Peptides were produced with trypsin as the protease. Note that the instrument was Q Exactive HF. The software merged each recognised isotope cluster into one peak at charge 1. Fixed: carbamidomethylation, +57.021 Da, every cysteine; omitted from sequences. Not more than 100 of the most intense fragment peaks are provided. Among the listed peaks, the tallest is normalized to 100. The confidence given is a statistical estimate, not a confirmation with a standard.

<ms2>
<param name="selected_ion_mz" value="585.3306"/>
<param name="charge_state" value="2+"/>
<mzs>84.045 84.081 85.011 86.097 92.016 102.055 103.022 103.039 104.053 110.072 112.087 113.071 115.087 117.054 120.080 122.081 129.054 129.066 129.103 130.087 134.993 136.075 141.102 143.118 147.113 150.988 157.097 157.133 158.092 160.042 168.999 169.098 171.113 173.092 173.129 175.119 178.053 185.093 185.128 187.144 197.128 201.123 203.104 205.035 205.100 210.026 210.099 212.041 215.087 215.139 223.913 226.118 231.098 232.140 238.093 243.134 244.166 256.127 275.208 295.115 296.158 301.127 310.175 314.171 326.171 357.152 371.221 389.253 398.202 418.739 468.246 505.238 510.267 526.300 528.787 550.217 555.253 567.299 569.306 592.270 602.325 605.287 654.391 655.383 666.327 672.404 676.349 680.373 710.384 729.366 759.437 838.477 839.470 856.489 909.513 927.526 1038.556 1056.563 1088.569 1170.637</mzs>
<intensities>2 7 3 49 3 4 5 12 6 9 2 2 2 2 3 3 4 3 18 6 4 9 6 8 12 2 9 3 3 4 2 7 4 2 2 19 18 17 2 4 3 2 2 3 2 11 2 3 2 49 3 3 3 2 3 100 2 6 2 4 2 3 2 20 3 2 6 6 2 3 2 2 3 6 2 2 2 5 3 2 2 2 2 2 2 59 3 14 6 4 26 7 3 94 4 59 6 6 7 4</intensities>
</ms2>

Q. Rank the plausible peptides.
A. IEAPSPSVNKK [99%]

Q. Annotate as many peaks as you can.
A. 84.045 is immonium E-H2O, 84.081 is immonium K-NH3, 86.097 is immonium L/I, 102.055 is immonium E, 129.103 is y1-H2O, 130.087 is y1-NH3, 141.102 is int AP-CO, 147.113 is y1, 157.097 is int PS-CO, 169.098 is int AP, 185.093 is int PS, 215.139 is a2, 243.134 is b2, 256.127 is int APS, 275.208 is y2, 296.158 is b3-H2O, 314.171 is b3, 389.253 is y3, 398.202 is int PSVN, 468.246 is int PSPSV, 526.300 is int PSVNK, 528.787 is y10^2, 654.391 is y6-H2O, 655.383 is y6-NH3, 672.404 is y6, 759.437 is y7, 838.477 is y8-H2O, 839.470 is y8-NH3, 856.489 is y8, 909.513 is y9-H2O, 927.526 is y9, 1038.556 is y10-H2O, 1056.563 is y10

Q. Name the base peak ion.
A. The ion at m/z 243.134 is b2, corresponding to the first 2 residues (IE), charge 1+.